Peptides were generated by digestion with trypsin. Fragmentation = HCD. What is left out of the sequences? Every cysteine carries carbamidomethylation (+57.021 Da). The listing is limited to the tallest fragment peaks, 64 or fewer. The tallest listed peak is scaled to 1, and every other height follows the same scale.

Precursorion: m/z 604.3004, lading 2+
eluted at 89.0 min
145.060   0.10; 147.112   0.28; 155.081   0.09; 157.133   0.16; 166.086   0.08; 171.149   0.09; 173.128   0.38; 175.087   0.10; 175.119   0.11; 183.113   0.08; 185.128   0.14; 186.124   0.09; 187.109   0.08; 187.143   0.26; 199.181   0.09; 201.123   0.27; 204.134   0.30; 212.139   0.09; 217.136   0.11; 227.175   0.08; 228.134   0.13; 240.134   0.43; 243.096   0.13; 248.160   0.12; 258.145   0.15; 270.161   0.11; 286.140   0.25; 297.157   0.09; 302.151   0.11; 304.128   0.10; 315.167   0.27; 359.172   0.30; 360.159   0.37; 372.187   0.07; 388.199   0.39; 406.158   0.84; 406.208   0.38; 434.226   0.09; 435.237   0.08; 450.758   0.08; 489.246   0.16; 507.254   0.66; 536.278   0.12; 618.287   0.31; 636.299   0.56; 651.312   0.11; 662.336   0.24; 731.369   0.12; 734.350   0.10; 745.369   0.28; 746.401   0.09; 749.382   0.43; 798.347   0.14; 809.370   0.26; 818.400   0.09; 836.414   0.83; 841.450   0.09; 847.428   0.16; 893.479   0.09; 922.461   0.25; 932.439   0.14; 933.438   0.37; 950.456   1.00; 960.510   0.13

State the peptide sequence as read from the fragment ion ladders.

A precursor at m/z 604.3004 with charge 2+ means a neutral mass of 1206.586 Da.

y-ion series, C-terminus onward, starting at 19.018 (water plus a proton):
y1 147.112: +128.094 = K
y2 204.134: +57.022 = G
y? 406.208: +202.074 = possibly A + M, or D + S
y? 507.254: +101.046 = T
y? 636.299: +129.045 = E
y? 749.382: +113.083 = L/I
y? 836.414: +87.032 = S
y? 950.456: +114.042 = N
The gap from the last y ion to the whole peptide (MH+) is 257.14, which corresponds to possibly E + K, or R + T

Starting from a proton (1.007), the b series reads from the N-terminus:
b2 145.060: +144.053 = possibly G + S
b3 258.145: +113.085 = L/I
b4 372.187: +114.042 = N

Combined: (144.053 Da)LNSLET(202.074 Da)GK. These steps give only the mass of each gap. Leu and Ile weigh the same, so both are written L.

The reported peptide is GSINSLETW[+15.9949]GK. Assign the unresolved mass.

GS weighs 144.053, for the gap of 144.053.
W[+15.9949] weighs 202.074, for the gap of 202.074.
Peptide mass: 1206.588 Da (calculated).

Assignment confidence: 90%
Assigned peaks:
147.11  y1
204.13  y2
406.21  y3
507.25  y4
636.30  y5
749.38  y6
836.41  y7
950.46  y8
145.06  b2
258.15  b3
372.19  b4
186.12  y2-H2O
187.11  y2-NH3
388.20  y3-H2O
489.25  y4-H2O
618.29  y5-H2O
731.37  y6-H2O
818.40  y7-H2O
932.44  y8-H2O
933.44  y8-NH3
240.13  b3-H2O
173.13  int. SI-CO
183.11  int. SI-H2O
201.12  int. SI
228.13  int. IN
297.16  int. SIN-H2O
304.13  int. TW[+15.9949]
315.17  int. SIN